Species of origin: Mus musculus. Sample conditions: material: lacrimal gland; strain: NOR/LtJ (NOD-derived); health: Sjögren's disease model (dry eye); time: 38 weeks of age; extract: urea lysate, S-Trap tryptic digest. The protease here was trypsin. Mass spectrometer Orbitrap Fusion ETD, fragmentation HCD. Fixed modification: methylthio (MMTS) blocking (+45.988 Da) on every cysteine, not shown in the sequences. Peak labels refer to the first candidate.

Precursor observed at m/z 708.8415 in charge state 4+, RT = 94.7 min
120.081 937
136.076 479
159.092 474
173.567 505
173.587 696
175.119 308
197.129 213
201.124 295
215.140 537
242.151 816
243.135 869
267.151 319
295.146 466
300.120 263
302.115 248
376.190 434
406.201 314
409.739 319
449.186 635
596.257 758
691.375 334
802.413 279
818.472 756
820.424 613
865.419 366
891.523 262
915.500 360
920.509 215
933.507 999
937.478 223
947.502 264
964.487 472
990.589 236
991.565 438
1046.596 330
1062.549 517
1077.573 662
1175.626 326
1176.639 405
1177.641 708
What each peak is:
175.12 → y1
818.47 → y7
409.74 → y7++
947.50 → y8
1062.55 → y9
300.12 → b3
159.09 → immonium W
Peptide: [+42.0106]-AADISQWAGPLCLQEVDEPPQHALR (prob. 60%); alternatively other (prob. 40%)
Measured neutral mass: 2831.337 Da